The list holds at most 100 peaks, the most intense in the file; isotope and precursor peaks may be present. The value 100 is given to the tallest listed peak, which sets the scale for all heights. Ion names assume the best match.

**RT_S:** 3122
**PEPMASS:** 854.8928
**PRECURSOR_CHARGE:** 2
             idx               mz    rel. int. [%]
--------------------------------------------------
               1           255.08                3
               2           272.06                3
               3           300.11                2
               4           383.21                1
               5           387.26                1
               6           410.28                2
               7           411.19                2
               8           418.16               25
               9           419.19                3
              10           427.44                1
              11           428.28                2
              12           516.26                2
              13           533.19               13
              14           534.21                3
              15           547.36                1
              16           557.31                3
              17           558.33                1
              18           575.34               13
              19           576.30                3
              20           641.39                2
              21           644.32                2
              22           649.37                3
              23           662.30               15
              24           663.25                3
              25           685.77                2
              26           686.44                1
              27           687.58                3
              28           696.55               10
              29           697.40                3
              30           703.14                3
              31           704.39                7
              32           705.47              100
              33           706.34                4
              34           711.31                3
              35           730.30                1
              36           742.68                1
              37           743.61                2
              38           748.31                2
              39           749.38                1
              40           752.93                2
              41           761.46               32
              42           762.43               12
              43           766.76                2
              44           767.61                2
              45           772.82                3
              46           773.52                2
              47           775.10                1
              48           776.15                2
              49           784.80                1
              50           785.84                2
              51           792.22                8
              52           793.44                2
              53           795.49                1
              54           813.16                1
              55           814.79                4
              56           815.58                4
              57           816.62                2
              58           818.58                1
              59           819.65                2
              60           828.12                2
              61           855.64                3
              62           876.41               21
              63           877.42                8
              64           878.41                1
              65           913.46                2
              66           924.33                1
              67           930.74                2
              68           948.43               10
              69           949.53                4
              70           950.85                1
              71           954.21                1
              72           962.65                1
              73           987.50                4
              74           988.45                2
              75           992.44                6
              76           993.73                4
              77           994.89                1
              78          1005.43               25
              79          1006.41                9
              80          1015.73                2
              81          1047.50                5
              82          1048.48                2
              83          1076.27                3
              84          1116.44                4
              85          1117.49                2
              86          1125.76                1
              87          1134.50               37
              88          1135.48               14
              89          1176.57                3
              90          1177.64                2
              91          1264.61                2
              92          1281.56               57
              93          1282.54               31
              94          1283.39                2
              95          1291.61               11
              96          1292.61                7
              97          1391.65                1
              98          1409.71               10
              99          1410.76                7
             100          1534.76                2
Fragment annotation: {"705.47": "y12++", "1281.56": "y11", "1134.50": "y10", "761.46": "y7", "1282.54": "y11 iso1", "418.16": "y4", "1005.43": "y9", "876.41": "y8", "662.30": "y6", "1135.48": "y10 iso1", "533.19": "y5", "575.34": "b4", "762.43": "y7 iso1", "1291.61": "b10", "1409.71": "y12", "948.43": "b7", "696.55": "y12-H2O++", "1006.41": "y9 iso1", "877.42": "y8 iso1", "1410.76": "y12 iso1", "1292.61": "b10 iso1", "704.39": "b5", "1047.50": "b8", "987.50": "y9-H2O", "1116.44": "y10-H2O", "949.53": "b7 iso1", "272.06": "a2", "576.30": "b4 iso1", "557.31": "b4-H2O", "663.25": "y6 iso1", "419.19": "y4 iso1", "534.21": "y5 iso1", "1176.57": "b9", "300.11": "b2", "428.28": "b3", "1048.48": "b8 iso1", "516.26": "y5-NH3", "411.19": "b3-NH3", "1177.64": "b9 iso1"}
Best hit: WLKFEEDVEDGGER
P(correct): 0.99
Could also be: nothing close
Chemical formula: C75H109N19O27
Monoisotopic mass: 1707.7740 Da
Precursor error: -1.7 ppm
Explained intensity: 81%
Bond coverage: 9 of 13
Measured neutral mass: 1707.771 Da
Residues whose order the peaks leave open: W1-L2, G11-R14

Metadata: The study covers Mus musculus and Rattus norvegicus. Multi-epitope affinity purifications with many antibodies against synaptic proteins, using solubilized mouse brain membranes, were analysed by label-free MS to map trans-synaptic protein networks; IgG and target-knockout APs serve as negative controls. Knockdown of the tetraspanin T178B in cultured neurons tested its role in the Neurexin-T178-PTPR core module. Conditions of this sample: material: brain membrane fraction; treatment: affinity purification with anti-TAFA2; method: Orbitrap Elite, CID top10. Protease for the digest: trypsin. Method used for fragmentation: CID. Expect fragment mass errors of up to 0.5 m/z.